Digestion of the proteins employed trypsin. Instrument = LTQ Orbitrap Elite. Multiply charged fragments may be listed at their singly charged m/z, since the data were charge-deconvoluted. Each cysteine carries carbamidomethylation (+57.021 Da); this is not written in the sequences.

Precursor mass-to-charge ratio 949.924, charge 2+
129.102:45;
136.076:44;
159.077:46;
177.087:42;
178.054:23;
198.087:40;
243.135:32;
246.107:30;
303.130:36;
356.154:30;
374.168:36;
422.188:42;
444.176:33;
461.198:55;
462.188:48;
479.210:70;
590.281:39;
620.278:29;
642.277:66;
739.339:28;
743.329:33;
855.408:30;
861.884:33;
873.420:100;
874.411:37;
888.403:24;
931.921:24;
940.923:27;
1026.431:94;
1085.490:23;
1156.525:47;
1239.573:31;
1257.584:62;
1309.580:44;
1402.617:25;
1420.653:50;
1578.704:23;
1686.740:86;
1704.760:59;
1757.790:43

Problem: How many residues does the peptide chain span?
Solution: The peptide is 19 residues long.

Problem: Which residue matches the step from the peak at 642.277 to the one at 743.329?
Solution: A difference of 101.052 is observed; it matches threonine (T), residue mass 101.048.

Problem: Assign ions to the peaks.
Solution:
177.087	y2 +AS
422.188	y5 +TGS
479.210	y6 +G
642.277	y7 +Y
743.329	y8 +T
1026.431	y11 +PDA
1309.580	y13 +PW
159.077	b2 +AS
462.188	b5 +ESS
590.281	b6 +K
873.420	b8 +PW
1085.490	b10 +PD
1156.525	b11 +A
1257.584	b12 +T
1420.653	b13 +Y
739.339	b14++ +G
1578.704	b15 +T
861.884	b17++ +GS
246.107	y3-H2O
303.130	y4-H2O
461.198	y6-H2O
444.176	b5-H2O
855.408	b8-H2O
1239.573	b12-H2O
620.278	b12-H2O++
1402.617	b13-H2O
1704.760	b17-H2O
888.403	b18-H2O++
940.923	precursor-H2O++
136.076	immonium Y

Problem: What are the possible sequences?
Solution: ASESSKPWPDATYGTGSAS
Chance of being right: 0.99

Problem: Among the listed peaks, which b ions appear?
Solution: b2, b5, b6, b8, b10, b11, b12, b13, b14, b15 and b17.

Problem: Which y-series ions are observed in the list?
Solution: y2, y5, y6, y7, y8, y11 and y13.

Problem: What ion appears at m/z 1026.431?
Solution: Ion y11 is the peak at m/z 1026.431: the last 11 residues (PDATYGTGSAS), charge 1+.

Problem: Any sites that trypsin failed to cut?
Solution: Zero.